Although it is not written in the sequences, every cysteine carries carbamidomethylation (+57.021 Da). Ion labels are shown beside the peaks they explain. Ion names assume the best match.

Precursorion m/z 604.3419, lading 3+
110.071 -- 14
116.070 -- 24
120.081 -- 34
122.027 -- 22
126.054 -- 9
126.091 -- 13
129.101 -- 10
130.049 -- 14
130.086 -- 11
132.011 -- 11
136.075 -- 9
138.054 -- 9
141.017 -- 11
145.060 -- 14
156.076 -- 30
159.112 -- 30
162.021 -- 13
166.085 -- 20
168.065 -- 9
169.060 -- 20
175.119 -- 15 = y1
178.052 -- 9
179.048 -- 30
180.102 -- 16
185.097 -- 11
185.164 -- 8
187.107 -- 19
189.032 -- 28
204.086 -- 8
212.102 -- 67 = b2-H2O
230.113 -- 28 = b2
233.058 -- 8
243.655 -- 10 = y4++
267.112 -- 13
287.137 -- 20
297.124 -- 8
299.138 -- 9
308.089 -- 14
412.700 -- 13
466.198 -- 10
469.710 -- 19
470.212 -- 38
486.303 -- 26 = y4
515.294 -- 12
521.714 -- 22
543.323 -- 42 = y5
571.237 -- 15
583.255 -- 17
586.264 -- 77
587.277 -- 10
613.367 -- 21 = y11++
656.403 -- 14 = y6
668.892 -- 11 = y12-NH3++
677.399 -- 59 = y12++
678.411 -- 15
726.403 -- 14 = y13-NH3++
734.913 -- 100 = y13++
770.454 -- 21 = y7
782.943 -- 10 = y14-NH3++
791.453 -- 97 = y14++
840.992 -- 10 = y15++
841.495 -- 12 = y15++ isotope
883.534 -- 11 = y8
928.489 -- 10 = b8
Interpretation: [Carbamyl]-SVIDQSRVLNLGPITR
Confidence: very high, 99%
Elemental formula: C77H135N25O25; Precursor mass error: -1.2 ppm; Measured neutral mass: 1810.004 Da; Residues the ladder does not order: S6-V8, P13-T15

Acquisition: Origin (species): Homo sapiens. The sample: material: urine; clinical group: healthy; extract: endogenous peptide fraction (ultrafiltrate); fraction: fraction 6; method: LC-MS/MS, Q Exactive. MS2 fragmentation method: HCD.